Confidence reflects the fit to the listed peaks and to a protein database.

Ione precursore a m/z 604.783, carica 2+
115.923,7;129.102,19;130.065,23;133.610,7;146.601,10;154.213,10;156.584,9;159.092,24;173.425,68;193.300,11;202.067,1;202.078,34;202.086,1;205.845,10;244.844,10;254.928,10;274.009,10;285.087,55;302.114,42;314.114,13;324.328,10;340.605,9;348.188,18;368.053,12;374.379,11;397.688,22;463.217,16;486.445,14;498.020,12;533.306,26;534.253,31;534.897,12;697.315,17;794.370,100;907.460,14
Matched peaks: 348.188 (y4) | 463.217 (y5 +D) | 534.253 (y6 +A) | 697.315 (y7 +Y) | 794.370 (y8 +P) | 397.688 (y8²⁺) | 907.460 (y9 +L) | 302.114 (b2 +WD) | 129.102 (y1-H2O) | 159.092 (imm(W))
Best match: WDLPYADGGSK
P(correct): 99%
Alternative assignments: none found
Mods: none | Calculated monoisotopic mass: 1207.5510 Da | Bonds covered: 6 of 10 | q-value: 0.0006

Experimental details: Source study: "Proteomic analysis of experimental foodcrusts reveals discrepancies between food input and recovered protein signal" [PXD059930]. Enzyme used for proteolysis: trypsin. The measurements used Orbitrap Fusion as the mass spectrometer and HCD for fragmentation.